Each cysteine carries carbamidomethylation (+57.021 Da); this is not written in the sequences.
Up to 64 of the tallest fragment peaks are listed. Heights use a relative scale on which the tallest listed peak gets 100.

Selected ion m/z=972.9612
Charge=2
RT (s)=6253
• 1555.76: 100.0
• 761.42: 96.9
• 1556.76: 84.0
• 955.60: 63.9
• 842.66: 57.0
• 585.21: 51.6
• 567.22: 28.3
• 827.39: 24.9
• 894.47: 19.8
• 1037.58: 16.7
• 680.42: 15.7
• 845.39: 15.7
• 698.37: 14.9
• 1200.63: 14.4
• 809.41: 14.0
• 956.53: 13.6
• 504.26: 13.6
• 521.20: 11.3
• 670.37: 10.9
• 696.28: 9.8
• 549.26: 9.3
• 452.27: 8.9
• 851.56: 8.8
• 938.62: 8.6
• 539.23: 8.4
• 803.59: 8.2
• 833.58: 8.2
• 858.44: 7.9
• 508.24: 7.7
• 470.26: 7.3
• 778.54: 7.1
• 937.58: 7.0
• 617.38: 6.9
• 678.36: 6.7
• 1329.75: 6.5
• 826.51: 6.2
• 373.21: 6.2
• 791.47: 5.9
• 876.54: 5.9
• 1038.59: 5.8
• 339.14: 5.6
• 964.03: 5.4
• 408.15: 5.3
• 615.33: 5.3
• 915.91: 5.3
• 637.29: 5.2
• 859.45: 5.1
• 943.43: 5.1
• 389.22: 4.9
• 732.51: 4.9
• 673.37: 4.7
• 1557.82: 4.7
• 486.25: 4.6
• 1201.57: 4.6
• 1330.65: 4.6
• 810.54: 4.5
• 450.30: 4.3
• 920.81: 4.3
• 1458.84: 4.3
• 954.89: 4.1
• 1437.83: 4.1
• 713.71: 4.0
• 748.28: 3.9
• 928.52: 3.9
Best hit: NFKPEEYWTIEGEFR (prob. 99%)
PTMs: none; Formula: C91H125N21O27; Calculated mass: 1943.9054 Da; Intensity explained: 40%; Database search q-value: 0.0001; Precursor neutral mass: 1943.908 Da
Assigned peaks: {"373.21": "b3-NH3", "470.26": "b4-NH3", "508.24": "y4", "637.29": "y5", "732.51": "y6-H2O", "778.54": "y12++", "803.59": "b13-H2O++", "833.58": "y13-H2O++ or y7-H2O", "842.66": "y13++", "851.56": "y7", "915.91": "y14++", "964.03": "precursor-H2O++", "1037.58": "y8", "1038.59": "y8 iso1", "1200.63": "y9", "1201.57": "y9 iso1", "1329.75": "y10", "1330.65": "y10 iso1", "1437.83": "b11", "1458.84": "y11", "1555.76": "y12", "1556.76": "y12 iso1"}

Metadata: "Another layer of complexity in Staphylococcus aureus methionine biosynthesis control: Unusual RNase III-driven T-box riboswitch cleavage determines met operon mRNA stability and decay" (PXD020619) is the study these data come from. Source species: Staphylococcus aureus subsp. aureus str. Newman. The digest was prepared with trypsin. Fragmentation by CID. Fragment masses are of low resolution, good to about 0.5 m/z.